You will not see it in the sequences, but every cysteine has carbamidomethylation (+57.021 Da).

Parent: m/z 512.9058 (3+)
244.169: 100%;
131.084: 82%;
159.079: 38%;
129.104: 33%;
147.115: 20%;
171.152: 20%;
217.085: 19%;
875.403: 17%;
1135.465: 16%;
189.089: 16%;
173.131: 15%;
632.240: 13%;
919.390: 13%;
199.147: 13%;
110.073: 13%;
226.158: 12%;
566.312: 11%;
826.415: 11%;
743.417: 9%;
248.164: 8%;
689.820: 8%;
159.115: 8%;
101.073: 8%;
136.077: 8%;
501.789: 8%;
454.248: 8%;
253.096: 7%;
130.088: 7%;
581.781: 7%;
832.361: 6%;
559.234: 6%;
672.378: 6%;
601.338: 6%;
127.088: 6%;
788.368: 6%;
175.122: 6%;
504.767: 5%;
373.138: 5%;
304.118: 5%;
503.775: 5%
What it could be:
1. SASESSLSYEHDPK [0.90]
Modifications: none
Molecular formula: C64H97N17O27
Theoretical neutral mass: 1535.6740 Da
Precursor error: +14.0 ppm
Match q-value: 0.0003
Labelled peaks: 110.07 [imm H], 129.10 [y1-H2O], 130.09 [y1-NH3], 131.08 [a2], 136.08 [imm Y], 147.12 [y1], 159.08 [b2], 189.09 [SE-CO internal], 217.09 [SE internal], 226.16 [y2-H2O], 244.17 [y2], 253.10 [HD internal], 304.12 [SES internal], 581.78 [y10^2], 689.82 [y12^2], 788.37 [y6], 875.40 [y7]

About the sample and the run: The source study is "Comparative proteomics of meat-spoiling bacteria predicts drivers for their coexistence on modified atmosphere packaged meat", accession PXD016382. The sample: material: bacterial cells; medium: meat simulation medium; time: exponential growth phase. Proteolytic enzyme: trypsin. Acquisition details: instrument Q Exactive HF-X, fragmentation HCD.